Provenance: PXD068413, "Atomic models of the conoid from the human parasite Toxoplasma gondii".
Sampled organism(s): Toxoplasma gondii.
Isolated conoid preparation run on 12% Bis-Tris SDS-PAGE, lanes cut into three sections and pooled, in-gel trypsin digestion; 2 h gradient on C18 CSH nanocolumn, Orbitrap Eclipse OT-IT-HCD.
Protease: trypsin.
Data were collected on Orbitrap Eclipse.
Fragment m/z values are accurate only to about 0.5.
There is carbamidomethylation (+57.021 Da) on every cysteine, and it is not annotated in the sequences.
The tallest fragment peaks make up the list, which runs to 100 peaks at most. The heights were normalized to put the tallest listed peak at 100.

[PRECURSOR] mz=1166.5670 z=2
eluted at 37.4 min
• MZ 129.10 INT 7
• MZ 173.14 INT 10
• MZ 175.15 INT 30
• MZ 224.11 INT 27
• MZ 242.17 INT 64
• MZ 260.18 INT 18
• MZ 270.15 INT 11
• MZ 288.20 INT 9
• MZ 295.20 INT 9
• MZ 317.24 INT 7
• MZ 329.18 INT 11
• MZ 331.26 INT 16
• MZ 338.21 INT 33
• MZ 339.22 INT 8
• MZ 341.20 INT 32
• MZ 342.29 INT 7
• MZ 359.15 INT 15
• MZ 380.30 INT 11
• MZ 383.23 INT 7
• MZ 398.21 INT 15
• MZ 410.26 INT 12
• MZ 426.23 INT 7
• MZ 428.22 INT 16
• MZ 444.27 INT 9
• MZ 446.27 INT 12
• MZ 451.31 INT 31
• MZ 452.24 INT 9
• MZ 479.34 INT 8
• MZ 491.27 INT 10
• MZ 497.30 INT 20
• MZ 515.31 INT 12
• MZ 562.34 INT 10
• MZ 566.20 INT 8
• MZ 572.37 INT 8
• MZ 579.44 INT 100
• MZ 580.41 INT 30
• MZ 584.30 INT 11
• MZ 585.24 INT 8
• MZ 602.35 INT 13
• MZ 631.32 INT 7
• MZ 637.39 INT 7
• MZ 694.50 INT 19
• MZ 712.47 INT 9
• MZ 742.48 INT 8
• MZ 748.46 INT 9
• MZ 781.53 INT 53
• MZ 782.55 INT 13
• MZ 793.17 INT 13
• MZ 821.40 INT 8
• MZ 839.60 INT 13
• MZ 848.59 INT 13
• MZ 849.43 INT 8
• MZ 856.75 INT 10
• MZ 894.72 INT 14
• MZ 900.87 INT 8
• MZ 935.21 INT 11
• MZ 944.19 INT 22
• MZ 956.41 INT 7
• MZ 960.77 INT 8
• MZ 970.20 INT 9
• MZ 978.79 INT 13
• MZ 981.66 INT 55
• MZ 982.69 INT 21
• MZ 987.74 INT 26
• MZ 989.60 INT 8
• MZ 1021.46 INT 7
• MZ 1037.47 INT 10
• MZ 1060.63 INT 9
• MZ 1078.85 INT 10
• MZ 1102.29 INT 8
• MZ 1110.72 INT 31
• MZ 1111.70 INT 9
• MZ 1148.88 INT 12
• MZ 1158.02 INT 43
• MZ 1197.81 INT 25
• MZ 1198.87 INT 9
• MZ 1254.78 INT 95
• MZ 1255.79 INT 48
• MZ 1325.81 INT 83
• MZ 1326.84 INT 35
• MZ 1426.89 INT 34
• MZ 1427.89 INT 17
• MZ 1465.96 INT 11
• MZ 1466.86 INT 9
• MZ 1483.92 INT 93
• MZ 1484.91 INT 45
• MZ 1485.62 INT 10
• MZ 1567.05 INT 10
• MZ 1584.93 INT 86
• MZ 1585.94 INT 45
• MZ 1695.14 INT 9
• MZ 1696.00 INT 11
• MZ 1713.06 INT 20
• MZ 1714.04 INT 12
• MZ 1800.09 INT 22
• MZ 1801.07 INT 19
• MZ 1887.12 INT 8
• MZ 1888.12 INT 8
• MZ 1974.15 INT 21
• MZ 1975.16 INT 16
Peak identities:
  175.15 y1 +R
  338.21 y2 +Y
  451.31 y3 +I
  579.44 y4 +K
  694.50 y5 +D
  781.53 y6 +S
  894.72 y7 +I
  981.66 y8 +S
  1110.72 y9 +E
  1197.81 y10 +S
  1254.78 y11 +G
  1325.81 y12 +A
  1426.89 y13 +T
  1483.92 y14 +G
  742.48 y14 2+
  1584.93 y15 +T
  793.17 y15 2+
  1713.06 y16 +Q
  1800.09 y17 +S
  900.87 y17 2+
  1887.12 y18 +S
  944.19 y18 2+
  1974.15 y19 +S
  987.74 y19 2+
  260.18 b3 +AST
  446.27 b5 +VS
  748.46 b8 +SSQ
  935.21 y18-H2O 2+
  978.79 y19-H2O 2+
  242.17 b3-H2O
  515.31 b6-H2O
  602.35 b7-H2O
  989.60 b11-H2O
  1060.63 b12-H2O
  331.26 a4
  821.40 a9
  1158.02 precursor-H2O 2+
  452.24 y3 iso1
  580.41 y4 iso1
  782.55 y6 iso1
  982.69 y8 iso1
  1111.70 y9 iso1
  1198.87 y10 iso1
  1255.79 y11 iso1
  1326.84 y12 iso1
  1427.89 y13 iso1
  1484.91 y14 iso1
  1585.94 y15 iso1
  1714.04 y16 iso1
  1801.07 y17 iso1
  1888.12 y18 iso1
  1975.16 y19 iso1
Possible identities: {"ASTVSSSQTGTAGSESISDKIYR": "very high, 99%"}
PTMs: none
Precursor error: +0.2 ppm
Explained intensity: 75%
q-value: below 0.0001
Source protein: Uncharacterized protein (TGME49_264040, S8F8E7)
Residues: 50-72
Taxon: Toxoplasma gondii
Neutral mass: 2331.119 Da
Stretches of unproven order: A1-T3